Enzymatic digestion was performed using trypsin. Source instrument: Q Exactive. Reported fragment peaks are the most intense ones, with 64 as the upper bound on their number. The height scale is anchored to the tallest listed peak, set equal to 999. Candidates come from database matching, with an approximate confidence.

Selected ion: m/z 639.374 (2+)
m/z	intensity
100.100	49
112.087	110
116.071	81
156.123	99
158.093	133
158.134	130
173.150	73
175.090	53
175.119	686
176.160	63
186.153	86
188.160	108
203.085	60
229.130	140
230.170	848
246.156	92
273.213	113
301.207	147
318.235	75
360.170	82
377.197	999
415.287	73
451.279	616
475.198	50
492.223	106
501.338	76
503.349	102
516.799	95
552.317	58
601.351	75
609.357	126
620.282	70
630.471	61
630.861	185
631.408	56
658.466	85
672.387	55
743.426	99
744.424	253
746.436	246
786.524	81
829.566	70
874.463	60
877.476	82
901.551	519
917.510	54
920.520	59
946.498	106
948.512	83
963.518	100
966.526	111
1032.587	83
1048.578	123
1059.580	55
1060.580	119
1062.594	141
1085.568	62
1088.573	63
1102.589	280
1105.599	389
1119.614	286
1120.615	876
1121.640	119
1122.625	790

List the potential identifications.
* [+229.1629]-AK[+229.1629]QDMAR [99%]

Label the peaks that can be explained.
175.119: y1 +R
246.156: y2 +A
377.197: y3 +M
492.223: y4 +D
620.282: y5 +Q
301.207: b1 +[+229.1629]-A
658.466: b2 +K[+229.1629]
786.524: b3 +Q
901.551: b4 +D
451.279: b4^2
1032.587: b5 +M
516.799: b5^2
552.317: b6^2 +A
158.093: y1-17
229.130: y2-17
360.170: y3-17
475.198: y4-17
273.213: a1
630.471: a2
630.861: precursor-17^2
601.351: internal-K[+229.1629]QD
112.087: R-17 immonium
230.170: intact tag

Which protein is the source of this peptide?
Keratin, type II cytoskeletal 75 (KRT75, O95678), residues 423 to 429; number of other genes with the same peptide: 4.

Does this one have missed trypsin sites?
The missed-cleavage count is 1, with no cut after K2.